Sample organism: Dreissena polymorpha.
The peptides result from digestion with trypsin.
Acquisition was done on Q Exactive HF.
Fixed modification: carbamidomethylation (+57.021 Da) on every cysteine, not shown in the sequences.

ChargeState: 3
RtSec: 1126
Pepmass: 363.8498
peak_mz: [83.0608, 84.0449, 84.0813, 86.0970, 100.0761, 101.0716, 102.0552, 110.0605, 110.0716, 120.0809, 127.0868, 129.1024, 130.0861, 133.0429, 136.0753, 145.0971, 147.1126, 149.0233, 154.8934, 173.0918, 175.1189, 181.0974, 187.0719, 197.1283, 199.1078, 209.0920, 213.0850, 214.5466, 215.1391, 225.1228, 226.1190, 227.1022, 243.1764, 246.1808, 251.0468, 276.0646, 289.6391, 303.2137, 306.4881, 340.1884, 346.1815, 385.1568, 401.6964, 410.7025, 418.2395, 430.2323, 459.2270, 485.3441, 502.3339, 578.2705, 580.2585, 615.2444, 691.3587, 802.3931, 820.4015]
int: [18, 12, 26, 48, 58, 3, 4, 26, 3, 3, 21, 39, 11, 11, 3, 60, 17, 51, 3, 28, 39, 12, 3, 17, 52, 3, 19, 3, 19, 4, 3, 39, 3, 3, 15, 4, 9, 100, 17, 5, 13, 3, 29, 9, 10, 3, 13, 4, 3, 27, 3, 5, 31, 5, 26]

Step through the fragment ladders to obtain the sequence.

The 3+ precursor ion, m/z 363.8498, has neutral mass 1088.528 Da.

Reading the y ions from the C-terminus, with water plus a proton (19.018) as the start:
y1 175.1189: +156.1011 = R
y2 303.2137: +128.0948 = K
y3 418.2395: +115.0258 = D
y4 578.2705: +160.0310 = C(+57.02)
y5 691.3587: +113.0882 = L/I
y6 820.4015: +129.0428 = E
The whole peptide (MH+) lies 269.13 above the last y ion, matching an unassigned stretch

These singly charged ions give only part of the sequence: (269.13 Da)ELCDKR. Any L could be I.

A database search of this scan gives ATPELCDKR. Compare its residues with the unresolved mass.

269.13: ATP, 269.138 by calculation
Calculated mass 1088.528 Da; observed 1088.528 Da.

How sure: 0.99
Assignments:
303.2137  y2
145.0971  a2
199.1078  internal-TP
86.0970  immonium L/I
175.1189  y1
227.1022  internal-PE
691.3587  y5
401.6964  y6-H2O^2+
173.0918  b2
578.2705  y4
84.0813  immonium K-NH3
820.4015  y6
306.4881  y7^3+
346.1815  y5^2+
459.2270  y7^2+
84.0449  immonium E-H2O
181.0974  internal-TP-H2O
133.0429  immonium C(cam)
418.2395  y3
410.7025  y6^2+
289.6391  y4^2+
802.3931  y6-H2O
615.2444  internal-PELCD
340.1884  internal-PEL
102.0552  immonium E
276.0646  internal-CD
209.0920  internal-PE-H2O